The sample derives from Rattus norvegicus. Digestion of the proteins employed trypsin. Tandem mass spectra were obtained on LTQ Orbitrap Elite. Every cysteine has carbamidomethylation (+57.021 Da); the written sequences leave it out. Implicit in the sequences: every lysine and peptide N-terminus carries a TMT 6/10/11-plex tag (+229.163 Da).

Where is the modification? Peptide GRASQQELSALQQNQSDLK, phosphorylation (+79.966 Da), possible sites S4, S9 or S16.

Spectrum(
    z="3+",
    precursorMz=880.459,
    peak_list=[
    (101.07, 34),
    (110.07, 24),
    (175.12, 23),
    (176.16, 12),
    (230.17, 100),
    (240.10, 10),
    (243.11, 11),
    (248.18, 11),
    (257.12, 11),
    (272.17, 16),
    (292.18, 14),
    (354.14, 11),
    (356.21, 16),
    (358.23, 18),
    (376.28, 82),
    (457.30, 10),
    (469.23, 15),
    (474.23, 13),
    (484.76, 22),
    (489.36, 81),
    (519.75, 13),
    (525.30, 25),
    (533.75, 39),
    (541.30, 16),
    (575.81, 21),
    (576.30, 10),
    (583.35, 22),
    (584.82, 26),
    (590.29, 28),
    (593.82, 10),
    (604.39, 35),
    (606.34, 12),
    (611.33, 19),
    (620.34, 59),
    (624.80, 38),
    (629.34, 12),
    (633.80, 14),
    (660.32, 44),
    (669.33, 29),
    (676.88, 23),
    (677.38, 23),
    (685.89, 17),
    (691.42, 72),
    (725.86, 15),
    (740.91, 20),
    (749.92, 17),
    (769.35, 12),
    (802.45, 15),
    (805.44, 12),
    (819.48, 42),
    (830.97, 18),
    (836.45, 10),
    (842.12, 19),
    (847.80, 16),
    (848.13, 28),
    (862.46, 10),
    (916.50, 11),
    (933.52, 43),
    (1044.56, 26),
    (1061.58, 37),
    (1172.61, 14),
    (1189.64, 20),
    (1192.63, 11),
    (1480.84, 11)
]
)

The site is S4, that is, GRAS[Phospho]QQELSALQQNQSDLK. b6++ at 469.23, b7++ at 533.75 and b8++ at 590.29 can be matched with the modification on S4, but not with it on S9. S4, not S16, is consistent with y4 at 691.42, y5 at 819.48 and y6 at 933.52.

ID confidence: secure
Identified fragments: 101.07 imm. Q, 230.17 cleaved tag, 243.11 QN internal, 257.12 QQ internal, 292.18 b4-H3PO4++, 356.21 b5-H3PO4++, 376.28 y1, 469.23 b6++, 484.76 b7-H3PO4++, 489.36 y2, 533.75 b7++, 541.30 b8-H3PO4++, 583.35 b4-H3PO4, 584.82 b9-H3PO4++, 590.29 b8++, 604.39 y3, 620.34 b10-H3PO4++, 624.80 b9-H2O++, 633.80 b9++, 660.32 b10-H2O++, 669.33 b10++, 676.88 b11-H3PO4++, 677.38 b11-H3PO4++ iso1, 691.42 y4, 725.86 b11++, 740.91 b12-H3PO4++, 802.45 y5-NH3, 819.48 y5, 847.80 prec-H3PO4+++, 848.13 prec-H3PO4+++ iso1, 916.50 y6-NH3, 933.52 y6, 1044.56 y7-NH3, 1061.58 y7, 1172.61 y8-NH3, 1189.64 y8